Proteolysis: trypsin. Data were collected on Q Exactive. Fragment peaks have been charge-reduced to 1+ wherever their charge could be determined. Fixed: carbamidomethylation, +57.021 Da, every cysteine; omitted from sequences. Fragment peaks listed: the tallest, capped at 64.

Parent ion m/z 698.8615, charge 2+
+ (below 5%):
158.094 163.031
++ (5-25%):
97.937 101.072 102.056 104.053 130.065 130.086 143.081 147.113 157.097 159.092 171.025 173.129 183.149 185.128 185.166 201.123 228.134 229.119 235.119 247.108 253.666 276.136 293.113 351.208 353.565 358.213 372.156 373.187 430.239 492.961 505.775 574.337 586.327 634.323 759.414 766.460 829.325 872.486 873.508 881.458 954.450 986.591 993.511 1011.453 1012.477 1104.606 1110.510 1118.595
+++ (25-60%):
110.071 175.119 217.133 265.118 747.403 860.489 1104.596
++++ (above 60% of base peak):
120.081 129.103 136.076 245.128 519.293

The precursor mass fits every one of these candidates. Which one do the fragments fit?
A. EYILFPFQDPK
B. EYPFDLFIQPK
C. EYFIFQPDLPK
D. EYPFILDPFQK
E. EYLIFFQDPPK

D; EYPFILDPFQK.

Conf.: very high
Ions assigned:
y1 147.113
y4 519.293
y5 634.323
y6 747.403
y7 860.489
y9 1104.606
b2 293.113
y1-H2O 129.103
y1-NH3 130.086
b3-H2O 372.156
a1 102.056
a2 265.118
internal LD-CO 201.123
internal PF-CO 217.133
internal LD 229.119
internal PF 245.128
internal FQ 276.136
internal PFI 358.213
internal PFQ 373.187
internal PFILD 586.327
Q immonium 101.072
F immonium 120.081
Y immonium 136.076